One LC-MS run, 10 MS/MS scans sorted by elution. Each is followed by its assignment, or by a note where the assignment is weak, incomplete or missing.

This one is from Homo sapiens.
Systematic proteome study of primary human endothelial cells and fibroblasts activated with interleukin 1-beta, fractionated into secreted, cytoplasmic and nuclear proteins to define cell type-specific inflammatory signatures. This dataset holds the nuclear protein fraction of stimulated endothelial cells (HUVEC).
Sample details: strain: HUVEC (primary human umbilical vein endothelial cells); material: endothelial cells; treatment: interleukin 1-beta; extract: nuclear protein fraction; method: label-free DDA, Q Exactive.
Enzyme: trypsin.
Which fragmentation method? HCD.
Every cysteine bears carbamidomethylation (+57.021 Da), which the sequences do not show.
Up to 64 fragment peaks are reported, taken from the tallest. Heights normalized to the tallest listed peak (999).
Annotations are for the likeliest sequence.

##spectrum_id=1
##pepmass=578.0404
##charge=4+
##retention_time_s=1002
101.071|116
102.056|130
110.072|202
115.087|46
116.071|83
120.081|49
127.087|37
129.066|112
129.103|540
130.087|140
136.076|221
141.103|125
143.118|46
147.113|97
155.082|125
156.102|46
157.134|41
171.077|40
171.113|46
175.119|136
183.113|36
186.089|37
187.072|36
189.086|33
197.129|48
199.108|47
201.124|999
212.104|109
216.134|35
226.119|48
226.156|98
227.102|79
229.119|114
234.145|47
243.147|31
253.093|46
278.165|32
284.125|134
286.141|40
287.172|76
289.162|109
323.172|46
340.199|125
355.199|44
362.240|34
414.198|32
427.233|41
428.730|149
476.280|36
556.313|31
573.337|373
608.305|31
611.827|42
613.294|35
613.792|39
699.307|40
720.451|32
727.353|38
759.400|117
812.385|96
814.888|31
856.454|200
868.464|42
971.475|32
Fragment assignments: y(1) +K (147.113) | y(2) +S (234.145) | y(3) +K (362.240) | y(4) +N (476.280) | y(5) +P (573.337) | y(5)^2+ (287.172) | y(7) +GE (759.400) | y(8) +P (856.454) | y(8)^2+ (428.730) | y(9) +D (971.475) | b(2) +DI (229.119) | b(3) +G (286.141) | b(12)^2+ (613.294) | b(14)^2+ +LD (727.353) | y(1)-H2O (129.103) | y(1)-NH3 (130.087) | y(2)-H2O (216.134) | y(5)-NH3 (556.313) | y(5)-H2O^2+ (278.165) | a(2) (201.124) | internal PG-CO (127.087) | internal IG-CO (143.118) | internal PG (155.082) | internal IG (171.113) | internal QG (186.089) | internal GE (187.072) | internal EP-CO (199.108) | internal PN (212.104) | internal EP (227.102) | internal NK (243.147) | internal DH (253.093) | internal PGE (284.125) | internal PNK (340.199) | internal QGLD (414.198) | internal PNKS (427.233) | Q immonium (101.071) | E immonium (102.056) | H immonium (110.072) | b(12)^2+ M+1 (613.792)
Best hit: DIGSSSKDHLQGLDPGEPNKSK
Confidence in the match: 0.99
PTMs: none
Elemental formula: C96H157N29O37
Monoisotopic mass: 2308.1295 Da
Precursor mass error: +1.3 ppm
Protein's organism: Homo sapiens
Residues the ladder does not order: D1-I2, S4-G12, G16-E17

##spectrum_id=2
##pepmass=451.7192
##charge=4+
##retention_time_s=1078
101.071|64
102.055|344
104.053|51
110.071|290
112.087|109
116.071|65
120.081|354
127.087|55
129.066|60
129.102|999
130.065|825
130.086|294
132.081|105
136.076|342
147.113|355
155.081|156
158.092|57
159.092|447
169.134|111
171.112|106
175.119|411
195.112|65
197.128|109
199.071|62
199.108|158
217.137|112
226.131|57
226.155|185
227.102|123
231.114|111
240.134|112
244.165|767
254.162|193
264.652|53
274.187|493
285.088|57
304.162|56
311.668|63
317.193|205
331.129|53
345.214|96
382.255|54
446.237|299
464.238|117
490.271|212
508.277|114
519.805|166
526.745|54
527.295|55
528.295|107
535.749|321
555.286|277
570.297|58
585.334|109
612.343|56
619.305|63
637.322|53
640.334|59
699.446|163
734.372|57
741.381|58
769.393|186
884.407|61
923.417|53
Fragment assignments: y(1) +K (147.113) | y(2) +P (244.165) | y(3) +T (345.214) | y(4) +Y (508.277) | y(5) +E (637.322) | y(6) +P (734.372) | b(2) +RP (254.162) | b(3) +K (382.255) | b(5) +EE (640.334) | b(6) +E (769.393) | b(8)^2+ +WD (535.749) | y(1)-H2O (129.102) | y(1)-NH3 (130.086) | y(2)-H2O (226.155) | y(4)-H2O (490.271) | y(5)-H2O (619.305) | b(5)-H2O^2+ (311.668) | b(8)-H2O^2+ (526.745) | a(5) (612.343) | E immonium (102.055) | R-NH3 immonium (112.087) | Y immonium (136.076) | W immonium (159.092)
Best hit: RPKEEEWDPEYTPK
Confidence in the match: 0.99
PTMs: none
Elemental formula: C81H118N20O27
Monoisotopic mass: 1802.8475 Da
Precursor mass error: +0.1 ppm
Protein's organism: Homo sapiens
Residues the ladder does not order: R1-P2, W7-D8

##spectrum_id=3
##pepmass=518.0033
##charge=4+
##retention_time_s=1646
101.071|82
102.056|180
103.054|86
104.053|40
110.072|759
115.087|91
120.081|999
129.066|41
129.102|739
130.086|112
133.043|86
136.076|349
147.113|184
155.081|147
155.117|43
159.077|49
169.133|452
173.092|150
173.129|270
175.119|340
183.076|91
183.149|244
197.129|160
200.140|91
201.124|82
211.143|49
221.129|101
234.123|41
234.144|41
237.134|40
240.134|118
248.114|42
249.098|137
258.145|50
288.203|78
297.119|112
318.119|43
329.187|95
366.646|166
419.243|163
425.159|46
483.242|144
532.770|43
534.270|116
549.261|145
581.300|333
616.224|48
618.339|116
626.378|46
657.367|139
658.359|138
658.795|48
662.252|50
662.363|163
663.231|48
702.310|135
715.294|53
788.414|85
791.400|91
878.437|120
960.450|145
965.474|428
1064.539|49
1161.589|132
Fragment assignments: y(1) +R (175.119) | y(2) +I (288.203) | y(3) +M (419.243) | y(4) +D (534.270) | y(5) +K (662.363) | y(6) +E (791.400) | y(7) +S (878.437) | y(8) +S (965.474) | y(8)^2+ (483.242) | y(9) +V (1064.539) | y(9)^2+ (532.770) | y(10) +P (1161.589) | y(10)^2+ (581.300) | b(2)-H2O (248.114) | b(2)-NH3 (249.098) | a(1) (101.071) | E immonium (102.056) | M immonium (104.053) | H immonium (110.072) | C(cam) immonium (133.043)
Best hit: QHNCGTPLPVSSEKDMIR
Confidence in the match: 0.99
PTMs: only the fixed ones
Elemental formula: C85H141N27O29S2
Monoisotopic mass: 2067.9830 Da
Precursor mass error: +0.5 ppm
Protein's organism: Homo sapiens
Residues the ladder does not order: Q1-L8

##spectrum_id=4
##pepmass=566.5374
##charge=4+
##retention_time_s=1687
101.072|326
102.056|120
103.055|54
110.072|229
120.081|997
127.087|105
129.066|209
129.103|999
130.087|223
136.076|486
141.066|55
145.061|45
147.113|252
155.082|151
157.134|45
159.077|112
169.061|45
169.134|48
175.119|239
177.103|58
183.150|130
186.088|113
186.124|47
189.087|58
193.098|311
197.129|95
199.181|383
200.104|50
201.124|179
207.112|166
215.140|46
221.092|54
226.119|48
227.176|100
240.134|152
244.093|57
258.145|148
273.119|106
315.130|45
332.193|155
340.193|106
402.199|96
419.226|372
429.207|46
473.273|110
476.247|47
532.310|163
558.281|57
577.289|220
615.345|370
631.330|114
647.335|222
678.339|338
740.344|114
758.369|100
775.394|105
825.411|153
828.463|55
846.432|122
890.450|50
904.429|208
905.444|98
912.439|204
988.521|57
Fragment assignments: y(1) +K (147.113) | y(3) +GQ (332.193) | y(4) +S (419.226) | y(5) +I (532.310) | y(6) +D (647.335) | y(7) +Q (775.394) | y(8) +A (846.432) | b(4) (473.273) | y(1)-H2O (129.103) | y(1)-NH3 (130.087) | y(2)-NH3 (258.145) | y(4)-NH3 (402.199) | y(7)-NH3 (758.369) | internal SGQ (273.119) | internal AQD (315.130) | Q immonium (101.072) | E immonium (102.056) | F immonium (120.081)
Best hit: KSEKPLEN[Deamidated]GTGFQAQDISGQK
Confidence in the match: 0.75
Alternative assignments: KSEKPLENGTGFQ[Deamidated]AQDISGQK (prob. 0.10); KSEKPLENGTGFQAQDISGQK picked at isotope +1 (prob. 0.05)
Protein's organism: Homo sapiens

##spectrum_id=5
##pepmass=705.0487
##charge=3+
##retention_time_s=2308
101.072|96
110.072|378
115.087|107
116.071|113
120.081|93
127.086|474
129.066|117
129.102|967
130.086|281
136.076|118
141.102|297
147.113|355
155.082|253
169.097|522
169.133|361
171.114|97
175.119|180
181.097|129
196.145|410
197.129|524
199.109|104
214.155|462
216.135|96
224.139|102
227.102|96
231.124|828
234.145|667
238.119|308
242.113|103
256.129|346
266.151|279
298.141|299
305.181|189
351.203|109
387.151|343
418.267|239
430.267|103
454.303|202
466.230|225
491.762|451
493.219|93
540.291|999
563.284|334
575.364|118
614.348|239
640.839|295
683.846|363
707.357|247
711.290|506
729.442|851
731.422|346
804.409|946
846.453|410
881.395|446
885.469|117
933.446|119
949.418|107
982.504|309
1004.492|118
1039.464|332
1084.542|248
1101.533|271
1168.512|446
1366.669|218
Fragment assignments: y(1) +K (147.113) | y(2) +S (234.145) | y(3) +A (305.181) | y(4) +L (418.267) | y(7) +SSD (707.357) | y(8) +P (804.409) | y(9) +E (933.446) | y(10) +A (1004.492) | y(11) +P (1101.533) | y(14) +PPA (1366.669) | y(14)^2+ (683.846) | b(2) +GP (155.082) | b(3) +T (256.129) | y(1)-H2O (129.102) | y(1)-NH3 (130.086) | y(2)-H2O (216.135) | b(3)-H2O (238.119) | b(4)-H2O (351.203) | b(7)-H2O (729.442) | a(2) (127.086) | internal PPA (266.151) | internal PAE (298.141) | internal PSSD (387.151) | internal PAPAE (466.230) | internal PPAPAE (563.284) | H immonium (110.072)
Best hit: GPTLLKHPPAPAEPSSDLASK
Confidence in the match: 0.99
PTMs: none
Elemental formula: C94H153N25O30
Monoisotopic mass: 2112.1215 Da
Precursor mass error: +1.3 ppm
Protein's organism: Homo sapiens
Residues the ladder does not order: G1-P2, L4-H7, P8-A10, S15-D17

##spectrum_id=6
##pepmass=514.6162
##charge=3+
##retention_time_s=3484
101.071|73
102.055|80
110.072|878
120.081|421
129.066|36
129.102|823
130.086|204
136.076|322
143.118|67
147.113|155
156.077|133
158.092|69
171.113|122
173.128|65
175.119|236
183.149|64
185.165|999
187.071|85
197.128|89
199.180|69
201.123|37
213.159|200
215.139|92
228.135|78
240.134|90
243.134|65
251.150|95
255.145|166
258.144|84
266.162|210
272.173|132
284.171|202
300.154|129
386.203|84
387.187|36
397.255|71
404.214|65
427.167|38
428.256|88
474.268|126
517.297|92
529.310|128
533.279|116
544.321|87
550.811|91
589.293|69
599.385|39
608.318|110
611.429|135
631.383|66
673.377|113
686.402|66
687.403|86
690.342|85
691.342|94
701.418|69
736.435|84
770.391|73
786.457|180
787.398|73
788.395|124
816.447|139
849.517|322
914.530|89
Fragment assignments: y(1) +K (147.113) | y(2) +H (284.171) | y(3) +L (397.255) | y(4) +F (544.321) | y(5) +E (673.377) | y(6) +L (786.457) | y(7) +K (914.530) | y(9)^2+ +GE (550.811) | y(10)^2+ +N[Deamidated] (608.318) | b(2) +LV (213.159) | y(1)-H2O (129.102) | y(1)-NH3 (130.086) | y(2)-H2O (266.162) | a(2) (185.165) | E immonium (102.055) | H immonium (110.072) | F immonium (120.081)
Best hit: LVNN[Deamidated]GEKLEFLHK
Confidence in the match: 0.95
PTMs: deamidation on N4
Elemental formula: C70H112N18O21
Monoisotopic mass: 1540.8249 Da
Precursor mass error: +1.2 ppm
Protein's organism: Homo sapiens
Residues the ladder does not order: L1-V2, G5-E6

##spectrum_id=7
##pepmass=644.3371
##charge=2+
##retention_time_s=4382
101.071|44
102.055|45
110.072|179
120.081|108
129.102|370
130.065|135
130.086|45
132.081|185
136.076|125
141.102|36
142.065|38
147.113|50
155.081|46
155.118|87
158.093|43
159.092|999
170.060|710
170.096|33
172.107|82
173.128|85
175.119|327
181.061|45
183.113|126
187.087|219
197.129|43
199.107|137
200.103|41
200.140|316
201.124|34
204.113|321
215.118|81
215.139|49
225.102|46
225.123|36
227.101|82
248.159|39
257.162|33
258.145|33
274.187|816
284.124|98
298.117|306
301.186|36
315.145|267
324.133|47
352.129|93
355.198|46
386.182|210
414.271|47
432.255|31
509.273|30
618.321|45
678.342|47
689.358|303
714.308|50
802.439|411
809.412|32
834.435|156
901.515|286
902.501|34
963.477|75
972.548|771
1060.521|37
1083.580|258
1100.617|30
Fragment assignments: y(1) +R (175.119) | y(2) +V (274.187) | y(5) +QTD (618.321) | y(6) +A (689.358) | y(7) +L (802.439) | y(8) +V (901.515) | y(9) +A (972.548) | b(2) +WQ (315.145) | b(3) +A (386.182) | y(1)-NH3 (158.093) | y(2)-NH3 (257.162) | y(10)-NH3 (1083.580) | b(2)-NH3 (298.117) | internal QA-CO (172.107) | internal QA (200.103) | Q immonium (101.071) | W immonium (159.092)
Best hit: WQAVLAQTDVR picked at isotope +1
Confidence in the match: 0.90
PTMs: none
Elemental formula: C57H91N17O17
Monoisotopic mass: 1285.6779 Da
Protein's organism: Homo sapiens
Residues the ladder does not order: W1-Q2, Q7-D9

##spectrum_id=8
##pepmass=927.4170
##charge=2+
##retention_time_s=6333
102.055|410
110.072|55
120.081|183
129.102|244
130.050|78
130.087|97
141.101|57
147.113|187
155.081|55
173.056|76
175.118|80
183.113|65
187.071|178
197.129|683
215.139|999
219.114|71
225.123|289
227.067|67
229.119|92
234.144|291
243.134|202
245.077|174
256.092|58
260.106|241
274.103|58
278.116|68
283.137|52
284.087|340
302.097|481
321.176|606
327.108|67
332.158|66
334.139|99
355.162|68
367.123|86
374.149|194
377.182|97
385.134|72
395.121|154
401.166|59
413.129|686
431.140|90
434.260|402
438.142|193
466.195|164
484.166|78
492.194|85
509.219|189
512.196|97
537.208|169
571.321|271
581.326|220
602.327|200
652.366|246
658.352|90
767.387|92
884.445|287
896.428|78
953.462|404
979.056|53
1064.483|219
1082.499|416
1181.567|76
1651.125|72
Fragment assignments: y(1) +K (147.113) | y(2) +S (234.144) | y(3) +S (321.176) | y(4) +L (434.260) | y(5) +F (581.326) | y(6) +A (652.366) | y(7) +D (767.387) | y(8) +E (896.428) | y(9) +G (953.462) | y(10) +E (1082.499) | y(11) +V (1181.567) | b(2) +EL (243.134) | y(1)-H2O (129.102) | y(1)-NH3 (130.087) | y(10)-H2O (1064.483) | b(2)-H2O (225.123) | a(1) (102.055) | a(2) (215.139) | internal N[Deamidated]G (173.056) | internal GE (187.071) | internal AF (219.114) | internal EN[Deamidated]-H2O (227.067) | internal EV (229.119) | internal EN[Deamidated] (245.077) | internal EN[Deamidated]G-H2O (284.087) | internal EN[Deamidated]G (302.097) | internal DAF (334.139) | internal N[Deamidated]GEV (401.166) | internal EN[Deamidated]GE (431.140) | F immonium (120.081)
Best hit: ELEN[Deamidated]GEVEGEDAFLSSK
Confidence in the match: 0.99
PTMs: deamidation on N4
Elemental formula: C78H120N18O34
Monoisotopic mass: 1852.8214 Da
Precursor mass error: -1.1 ppm
Protein's organism: Homo sapiens
Residues the ladder does not order: E1-L2, E3-E6

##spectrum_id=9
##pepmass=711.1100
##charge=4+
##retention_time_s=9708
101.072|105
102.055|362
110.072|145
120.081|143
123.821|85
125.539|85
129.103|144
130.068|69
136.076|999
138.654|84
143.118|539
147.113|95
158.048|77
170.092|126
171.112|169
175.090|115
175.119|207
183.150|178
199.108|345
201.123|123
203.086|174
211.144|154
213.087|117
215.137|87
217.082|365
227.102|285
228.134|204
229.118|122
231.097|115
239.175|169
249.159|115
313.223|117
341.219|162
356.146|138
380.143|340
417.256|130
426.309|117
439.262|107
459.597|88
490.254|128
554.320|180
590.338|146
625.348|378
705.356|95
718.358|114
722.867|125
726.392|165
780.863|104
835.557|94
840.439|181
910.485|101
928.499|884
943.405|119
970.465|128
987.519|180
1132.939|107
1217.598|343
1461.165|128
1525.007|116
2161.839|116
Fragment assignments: y(1) +R (175.119) | y(3) +NK (417.256) | y(4) +H (554.320) | y(5) +A (625.348) | y(6) +T (726.392) | y(7) +N (840.439) | y(8) +F (987.519) | y(10) +TE (1217.598) | y(12)^2+ +NL (722.867) | b(2) +GL (171.112) | b(4) +LG (341.219) | a(2) (143.118) | a(4) (313.223) | internal PEE (356.146) | E immonium (102.055) | H immonium (110.072) | F immonium (120.081)
Best hit: GLLGLPEEETELDNLTEFNTAHNKR picked at isotope +1
Confidence in the match: 0.90
PTMs: none
Elemental formula: C122H194N34O44
Monoisotopic mass: 2839.3988 Da
Protein's organism: Homo sapiens
Residues the ladder does not order: G1-L2, L3-G4, L5-D13, N14-L15, T16-E17, N23-K24

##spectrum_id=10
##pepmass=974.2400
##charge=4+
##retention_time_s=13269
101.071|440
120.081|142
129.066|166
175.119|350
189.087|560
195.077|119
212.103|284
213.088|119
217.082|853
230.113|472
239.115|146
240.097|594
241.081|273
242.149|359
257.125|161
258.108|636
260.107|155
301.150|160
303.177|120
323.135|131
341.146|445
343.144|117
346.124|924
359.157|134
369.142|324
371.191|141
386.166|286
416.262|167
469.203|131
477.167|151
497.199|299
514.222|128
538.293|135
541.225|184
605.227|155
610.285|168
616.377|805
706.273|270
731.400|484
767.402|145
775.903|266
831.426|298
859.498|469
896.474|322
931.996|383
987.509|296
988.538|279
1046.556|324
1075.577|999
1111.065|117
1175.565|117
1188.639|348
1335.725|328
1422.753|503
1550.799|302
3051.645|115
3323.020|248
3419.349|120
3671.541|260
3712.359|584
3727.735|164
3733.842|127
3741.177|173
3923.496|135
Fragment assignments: y(1) +R (175.119) | y(2) +Q (303.177) | y(3) +L (416.262) | y(5) +SL (616.377) | y(6) +D (731.400) | y(7) +K (859.498) | y(8) +E (988.538) | y(9) +S (1075.577) | y(9)^2+ (538.293) | y(10) +L (1188.639) | y(11) +F (1335.725) | y(12) +S (1422.753) | y(13) +Q (1550.799) | y(13)^2+ (775.903) | y(15)^2+ +LQ (896.474) | y(16)^2+ +A (931.996) | y(18)^2+ +TQ (1046.556) | y(19)^2+ +E (1111.065) | y(25)^3+ (987.509) | b(2) +SE (217.082) | b(3) +E (346.124) | b(4) +M (477.167) | b(5) +Q (605.227) | b(6) +T (706.273) | y(13)-NH3^2+ (767.402) | y(14)-NH3^2+ (831.426) | a(2) (189.087) | internal QT-H2O (212.103) | internal QT (230.113) | internal QE-H2O (240.097) | internal QL (242.149) | internal QQ (257.125) | internal QE (258.108) | internal MQ (260.107) | internal TQA (301.150) | internal QET-H2O (341.146) | internal QET (359.157) | internal EQL (371.191) | internal QQE (386.166) | internal QQEQ (514.222) | Q immonium (101.071) | F immonium (120.081)
Best hit: SEEMQTVQQEQLLQETQALQQSFLSEKDSLLQR picked at isotope +1
Confidence in the match: 0.90
PTMs: none
Elemental formula: C164H270N46O61S
Monoisotopic mass: 3891.9160 Da
Protein's organism: Homo sapiens
Residues the ladder does not order: S1-E2, V7-Q8, Q9-Q14, T16-Q17, L19-Q20, S29-L30